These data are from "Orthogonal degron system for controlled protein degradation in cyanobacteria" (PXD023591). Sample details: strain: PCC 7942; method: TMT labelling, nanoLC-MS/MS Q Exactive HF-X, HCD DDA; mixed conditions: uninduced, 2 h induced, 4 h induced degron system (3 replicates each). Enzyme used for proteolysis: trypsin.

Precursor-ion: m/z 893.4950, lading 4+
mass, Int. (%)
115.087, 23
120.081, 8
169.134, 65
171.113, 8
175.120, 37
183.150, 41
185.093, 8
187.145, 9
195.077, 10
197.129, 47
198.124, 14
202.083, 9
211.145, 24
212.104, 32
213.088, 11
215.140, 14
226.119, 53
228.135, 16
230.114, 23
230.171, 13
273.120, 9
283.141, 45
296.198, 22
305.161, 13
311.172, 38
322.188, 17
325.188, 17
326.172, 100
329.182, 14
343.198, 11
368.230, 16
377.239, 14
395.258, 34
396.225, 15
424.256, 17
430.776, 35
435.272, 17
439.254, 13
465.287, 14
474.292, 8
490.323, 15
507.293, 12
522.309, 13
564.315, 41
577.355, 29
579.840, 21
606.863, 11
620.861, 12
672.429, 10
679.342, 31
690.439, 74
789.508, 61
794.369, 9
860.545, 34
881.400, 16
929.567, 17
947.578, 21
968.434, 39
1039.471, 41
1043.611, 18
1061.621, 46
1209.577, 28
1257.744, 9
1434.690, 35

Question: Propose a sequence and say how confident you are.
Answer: [TMT6plex]-FLSLVASNPVVQTLLPLDPQGLASSDDEIFR (prob. 0.90)

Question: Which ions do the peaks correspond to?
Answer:
  175.120 y_1
  322.188 y_2
  435.272 y_3
  564.315 y_4
  679.342 y_5
  794.369 y_6
  881.400 y_7
  968.434 y_8
  1039.471 y_9
  1209.577 y_11
  1434.690 y_13
  377.239 b_1
  490.323 b_2
  577.355 b_3
  690.439 b_4
  789.508 b_5
  860.545 b_6
  947.578 b_7
  1061.621 b_8
  1257.744 b_10
  305.161 y_2-NH3
  672.429 b_4-H2O
  929.567 b_7-H2O
  1043.611 b_8-H2O
  169.134 int(PV-CO)
  171.113 int(VA)
  183.150 int(LP-CO)
  185.093 int(DP-CO)
  187.145 int(TL-CO)
  197.129 int(PV)
  198.124 int(PQ-CO)
  202.083 int(SN)
  211.145 int(LP)
  212.104 int(NP)
  213.088 int(DP)
  215.140 int(TL)
  226.119 int(PQ)
  228.135 int(VQ)
  230.114 int(QT)
  273.120 int(ASN)
  283.141 int(PQG)
  296.198 int(PVV)
  311.172 int(NPV)
  325.188 int(QTL-H2O)
  326.172 int(PLD)
  329.182 int(VQT)
  343.198 int(QTL)
  396.225 int(PQGL)
  424.256 int(PVVQ)
  439.254 int(LPLD)
  120.081 immonium F
  230.171 tag ion

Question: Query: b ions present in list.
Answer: b1, b2, b3, b4, b5, b6, b7, b8 and b10.

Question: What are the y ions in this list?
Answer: y1, y2, y3, y4, y5, y6, y7, y8, y9, y11 and y13.